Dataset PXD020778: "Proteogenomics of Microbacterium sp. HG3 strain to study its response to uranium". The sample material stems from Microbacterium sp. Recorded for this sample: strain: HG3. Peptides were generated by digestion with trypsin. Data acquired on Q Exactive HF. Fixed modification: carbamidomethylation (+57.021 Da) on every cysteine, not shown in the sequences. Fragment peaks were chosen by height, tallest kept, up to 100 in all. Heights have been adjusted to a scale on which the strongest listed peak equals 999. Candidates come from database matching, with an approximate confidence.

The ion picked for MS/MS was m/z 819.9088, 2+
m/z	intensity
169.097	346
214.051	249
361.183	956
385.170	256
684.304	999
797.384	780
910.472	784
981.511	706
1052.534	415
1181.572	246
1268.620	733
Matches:
- TTPASEAALIAHDERG - 0.99
Modifications: none; Theoretical neutral mass: 1637.8009 Da; Mass error: +1.3 ppm; From protein: Chorismate synthase (aroC, A0ACD4BB37); Location: 394-409; Order not shown by the fragments: T1-A4, A11-D13, E14-G16
Fragment assignments: 684.304 = y6, 361.183 = y3, 910.472 = y8, 797.384 = y7, 1268.620 = y12, 981.511 = y9, 1052.534 = y10, 169.097 = internal PA, 385.170 = internal PASE, 1181.572 = y11